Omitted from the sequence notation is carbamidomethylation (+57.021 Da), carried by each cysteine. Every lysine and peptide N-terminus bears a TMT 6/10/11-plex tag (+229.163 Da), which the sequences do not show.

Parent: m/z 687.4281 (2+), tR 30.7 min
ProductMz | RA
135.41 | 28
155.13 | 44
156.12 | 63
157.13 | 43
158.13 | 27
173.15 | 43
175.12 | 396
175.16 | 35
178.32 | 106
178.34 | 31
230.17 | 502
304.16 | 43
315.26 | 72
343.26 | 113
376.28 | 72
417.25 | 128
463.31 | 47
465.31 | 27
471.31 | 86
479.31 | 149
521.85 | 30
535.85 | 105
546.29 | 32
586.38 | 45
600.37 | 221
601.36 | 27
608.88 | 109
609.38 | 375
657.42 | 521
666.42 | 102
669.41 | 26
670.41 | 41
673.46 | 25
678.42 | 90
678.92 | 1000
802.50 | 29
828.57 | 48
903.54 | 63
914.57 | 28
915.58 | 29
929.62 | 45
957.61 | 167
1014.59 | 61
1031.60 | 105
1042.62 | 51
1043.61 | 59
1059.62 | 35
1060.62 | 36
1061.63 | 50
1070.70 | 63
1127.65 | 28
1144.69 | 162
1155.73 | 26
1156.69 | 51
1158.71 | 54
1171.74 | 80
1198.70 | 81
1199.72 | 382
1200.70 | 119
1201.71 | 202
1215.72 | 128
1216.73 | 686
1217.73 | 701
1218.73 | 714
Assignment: LQKEIER - 90%; alternatively IQKELER - 5%
The sequence fits with Ile and with Leu.
Mods: only the fixed ones | Calculated monoisotopic mass: 1372.8444 Da | Precursor mass error: -2.0 ppm | Observed mass: 1372.842 Da | Residues whose order the peaks leave open: none
Identified fragments, assuming the first: 175.12 y1; 230.17 intact tag; 304.16 y2; 315.26 a1; 343.26 b1; 417.25 y3; 471.31 b2; 479.31 b4++; 535.85 b5++; 546.29 y4; 600.37 b6++; 678.42 parent-H2O++; 678.92 parent-NH3++; 828.57 b3; 903.54 y5; 929.62 a4; 957.61 b4; 1014.59 y6-NH3; 1031.60 y6; 1070.70 b5

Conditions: The sample was prepared from Homo sapiens. Sample details: material: cultured cells. The proteins underwent trypsin digestion. Recorded with HCD fragmentation (instrument: Orbitrap Fusion Lumos).